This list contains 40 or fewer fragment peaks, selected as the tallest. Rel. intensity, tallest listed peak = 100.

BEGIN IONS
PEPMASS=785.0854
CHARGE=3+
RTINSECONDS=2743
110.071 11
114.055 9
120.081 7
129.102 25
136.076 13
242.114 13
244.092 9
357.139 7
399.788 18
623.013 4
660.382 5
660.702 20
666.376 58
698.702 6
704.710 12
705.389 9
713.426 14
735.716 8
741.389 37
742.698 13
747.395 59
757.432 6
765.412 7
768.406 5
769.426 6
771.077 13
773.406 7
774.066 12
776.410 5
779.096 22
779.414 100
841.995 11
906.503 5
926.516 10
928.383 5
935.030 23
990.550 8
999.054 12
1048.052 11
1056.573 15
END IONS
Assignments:
ion	m/z
p-NH3(3+)	779.414
y(16)(3+)	666.376
y(15)(2+)	935.030
y(6)(2+)	399.788
y(17)(2+)	1056.573
y(11)(2+)	713.426
b(2)	242.114
y(16)(2+)	999.054
y(13)(2+)	841.995
y(17)-NH3(2+)	1048.052
y(15)-NH3(2+)	926.516
b(1)	114.055
int(QD)	244.092
y(16)-NH3(2+)	990.550
b(3)	357.139
y(12)-NH3(2+)	769.426
y(14)(2+)	906.503
Suggested sequence: [Acetyl]-AQDQGEKENPMRELRIRKL
Estimated confidence: 0.90
Modified residues: acetylation on the N-terminus | Precursor mass error: +0.5 ppm | Backbone bonds with an ion: 8 of 18 | Taxon: Homo sapiens | Neutral mass: 2352.234 Da

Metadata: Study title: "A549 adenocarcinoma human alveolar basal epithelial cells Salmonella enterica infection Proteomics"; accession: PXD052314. Species in the dataset: Escherichia coli and Homo sapiens. Experimental condition: strain: A549; material: cells. Sample preparation did not include digestion with a protease. The instrument in this experiment was Orbitrap Exploris 480; ions were fragmented by HCD.